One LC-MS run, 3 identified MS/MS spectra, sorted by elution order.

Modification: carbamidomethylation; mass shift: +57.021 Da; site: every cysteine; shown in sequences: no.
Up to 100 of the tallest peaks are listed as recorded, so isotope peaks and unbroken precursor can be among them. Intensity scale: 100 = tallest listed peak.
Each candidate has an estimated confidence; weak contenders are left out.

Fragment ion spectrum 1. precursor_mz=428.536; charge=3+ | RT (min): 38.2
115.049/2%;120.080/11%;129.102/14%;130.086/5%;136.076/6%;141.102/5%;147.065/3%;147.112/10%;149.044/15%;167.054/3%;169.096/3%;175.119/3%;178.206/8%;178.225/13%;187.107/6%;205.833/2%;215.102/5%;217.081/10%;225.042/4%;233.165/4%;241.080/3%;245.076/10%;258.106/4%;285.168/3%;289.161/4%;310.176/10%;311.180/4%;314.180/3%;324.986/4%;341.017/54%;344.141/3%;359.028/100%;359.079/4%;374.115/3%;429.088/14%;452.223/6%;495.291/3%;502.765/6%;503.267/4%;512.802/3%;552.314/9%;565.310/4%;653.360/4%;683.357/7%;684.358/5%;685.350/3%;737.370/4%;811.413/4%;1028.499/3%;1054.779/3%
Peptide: VDEEQMK(+114.04)YK (prob. 0.99)
Intensity explained: 21%; Backbone bonds with an ion: 7 of 8; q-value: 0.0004
Fragment annotation:
y1-H2O	129.102
y2	310.176
y1	147.112
y3	552.314
y4	683.357
a2	187.107
immonium Y	136.076
b2	215.102
y4 M+1	684.358
y1-NH3	130.086
y5	811.413
y2 M+1	311.180
b3	344.141

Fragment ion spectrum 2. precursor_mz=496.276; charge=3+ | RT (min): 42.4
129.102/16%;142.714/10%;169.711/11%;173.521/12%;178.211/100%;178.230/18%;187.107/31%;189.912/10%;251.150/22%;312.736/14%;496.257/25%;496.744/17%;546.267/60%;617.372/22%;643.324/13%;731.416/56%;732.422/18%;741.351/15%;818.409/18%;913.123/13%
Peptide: RPYEPINSIK(+114.04)R (prob. 0.90)
Intensity explained: 34%; Backbone bonds with an ion: 4 of 10; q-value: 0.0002
Fragment annotation:
b4	546.267
y5	731.416
y4	617.372
y5 M+1	732.422
b5	643.324

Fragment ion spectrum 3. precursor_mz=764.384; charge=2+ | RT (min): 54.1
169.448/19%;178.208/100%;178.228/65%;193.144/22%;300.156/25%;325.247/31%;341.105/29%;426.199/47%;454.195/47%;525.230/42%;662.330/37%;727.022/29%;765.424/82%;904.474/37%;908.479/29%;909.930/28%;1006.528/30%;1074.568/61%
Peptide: (-17.03)-QDNIAVK(+114.04)ANAVCK (prob. 0.90)
Intensity explained: 39%; Backbone bonds with an ion: 5 of 12; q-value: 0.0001
Fragment annotation:
y9	1074.568
b4	454.195
a4	426.199
b5	525.230
y7	904.474
y6	662.330
b3	341.105

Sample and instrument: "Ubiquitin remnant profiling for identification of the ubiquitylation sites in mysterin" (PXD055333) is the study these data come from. Species: Homo sapiens. Conditions of this sample: strain: HEK293T; material: cells; genotype: mysterin RING finger and ATPase mutant (H4014N/K2426A/K2775A) overexpression; extract: K-ε-GG ubiquitin remnant peptide enrichment. The digesting enzyme was trypsin. Acquisition: HCD on Orbitrap Fusion Lumos.